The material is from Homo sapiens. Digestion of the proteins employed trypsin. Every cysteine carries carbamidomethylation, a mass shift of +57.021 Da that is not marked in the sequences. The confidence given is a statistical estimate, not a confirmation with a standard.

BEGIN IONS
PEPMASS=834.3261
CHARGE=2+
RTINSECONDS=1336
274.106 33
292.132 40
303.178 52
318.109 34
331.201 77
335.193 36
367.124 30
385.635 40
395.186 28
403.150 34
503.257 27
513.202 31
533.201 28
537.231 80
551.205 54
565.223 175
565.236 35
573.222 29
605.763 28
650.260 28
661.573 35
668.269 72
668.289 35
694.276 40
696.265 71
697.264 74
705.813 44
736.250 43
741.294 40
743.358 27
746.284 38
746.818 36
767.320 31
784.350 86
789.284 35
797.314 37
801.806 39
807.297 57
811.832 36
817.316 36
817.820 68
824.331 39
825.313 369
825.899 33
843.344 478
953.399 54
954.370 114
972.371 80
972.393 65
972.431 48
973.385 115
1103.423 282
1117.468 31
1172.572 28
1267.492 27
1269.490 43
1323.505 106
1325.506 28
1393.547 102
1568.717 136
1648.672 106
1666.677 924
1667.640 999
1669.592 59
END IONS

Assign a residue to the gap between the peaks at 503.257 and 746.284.
Observed 243.027, residue mass 243.030, matched to tyrosine (Y) with phosphorylation.

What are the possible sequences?
GESAGYMEPY(+79.97)EAQR 99%

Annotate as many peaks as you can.
y2 (303.178), y4 (503.257), y5 (746.284), y6 (843.344), y7 (972.393), y8 (1103.423), y10 (1323.505), y12++ (741.294), b3 (274.106), b6 (565.223), b7 (696.265), b8 (825.313), y7-H2O (954.370), y13-NH3++ (797.314), b8-H2O (807.297), a6 (537.231), a7 (668.269), precursor (1667.640), int. AGY (292.132)

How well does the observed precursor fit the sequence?
The calculated value is m/z 834.3240, and the resulting error is +2.5 ppm.